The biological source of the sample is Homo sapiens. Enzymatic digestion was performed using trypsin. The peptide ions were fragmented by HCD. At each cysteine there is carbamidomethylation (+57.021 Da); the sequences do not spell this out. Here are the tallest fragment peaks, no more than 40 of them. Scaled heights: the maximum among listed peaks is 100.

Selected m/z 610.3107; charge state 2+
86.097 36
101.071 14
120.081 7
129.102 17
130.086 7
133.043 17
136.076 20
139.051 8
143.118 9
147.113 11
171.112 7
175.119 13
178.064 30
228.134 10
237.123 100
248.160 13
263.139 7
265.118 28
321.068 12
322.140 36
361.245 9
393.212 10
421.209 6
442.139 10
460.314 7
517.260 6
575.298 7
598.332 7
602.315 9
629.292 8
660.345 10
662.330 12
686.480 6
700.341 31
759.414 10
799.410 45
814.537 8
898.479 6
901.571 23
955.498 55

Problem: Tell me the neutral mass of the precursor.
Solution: 1218.607 Da, where the mass equals 2 times (m/z − 1.00728).

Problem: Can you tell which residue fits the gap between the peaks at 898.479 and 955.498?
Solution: Observed difference: 57.019. Matching residue: glycine (G). Residue mass: 57.021.

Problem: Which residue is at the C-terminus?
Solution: R = arginine.

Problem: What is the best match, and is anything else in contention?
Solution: TYGVVAQYYR, secure, 99%

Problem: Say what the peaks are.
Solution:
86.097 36 unassigned
101.071 14 immonium Q
120.081 7 unassigned
129.102 17 unassigned
130.086 7 unassigned
133.043 17 unassigned
136.076 20 immonium Y
139.051 8 unassigned
143.118 9 internal-VA-28
147.113 11 unassigned
171.112 7 internal-VA
175.119 13 y1
178.064 30 unassigned
228.134 10 unassigned
237.123 100 a2
248.160 13 unassigned
263.139 7 unassigned
265.118 28 b2
321.068 12 unassigned
322.140 36 b3
361.245 9 unassigned
393.212 10 a4
421.209 6 b4
442.139 10 unassigned
460.314 7 unassigned
517.260 6 unassigned
575.298 7 unassigned
598.332 7 unassigned
602.315 9 unassigned
629.292 8 unassigned
660.345 10 unassigned
662.330 12 unassigned
686.480 6 unassigned
700.341 31 y5
759.414 10 unassigned
799.410 45 y6
814.537 8 unassigned
898.479 6 y7
901.571 23 unassigned
955.498 55 y8

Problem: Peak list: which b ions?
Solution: b2, b3 and b4.

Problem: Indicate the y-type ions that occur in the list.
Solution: y1, y5, y6, y7 and y8.

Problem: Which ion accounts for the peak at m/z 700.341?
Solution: Peak at m/z 700.341, assigned y5: the last 5 residues (AQYYR), charge 1+.

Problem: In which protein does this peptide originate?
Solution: DENN domain-containing protein 3 (DENND3, A2RUS2), residues 75 to 84.